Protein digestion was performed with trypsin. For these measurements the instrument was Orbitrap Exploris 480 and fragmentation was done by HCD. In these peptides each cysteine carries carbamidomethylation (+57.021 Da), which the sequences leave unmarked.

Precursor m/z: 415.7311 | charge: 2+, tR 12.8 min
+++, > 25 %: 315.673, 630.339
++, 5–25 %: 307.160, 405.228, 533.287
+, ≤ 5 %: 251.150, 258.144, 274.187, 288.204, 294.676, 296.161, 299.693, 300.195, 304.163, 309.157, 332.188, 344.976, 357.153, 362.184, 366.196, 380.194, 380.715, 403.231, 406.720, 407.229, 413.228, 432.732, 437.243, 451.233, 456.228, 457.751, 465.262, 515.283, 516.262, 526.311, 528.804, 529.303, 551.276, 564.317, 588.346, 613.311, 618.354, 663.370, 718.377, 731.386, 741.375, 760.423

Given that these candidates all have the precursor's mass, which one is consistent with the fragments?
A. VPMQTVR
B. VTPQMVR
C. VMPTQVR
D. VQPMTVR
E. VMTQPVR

VTPQMVR, candidate B.

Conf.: almost certain
Annotation: 274.187 (y2) | 405.228 (y3) | 533.287 (y4) | 630.339 (y5) | 315.673 (y5 2+) | 731.386 (y6) | 366.196 (y6 2+) | 516.262 (y4-NH3) | 613.311 (y5-NH3) | 307.160 (y5-NH3 2+) | 456.228 (PQMV internal)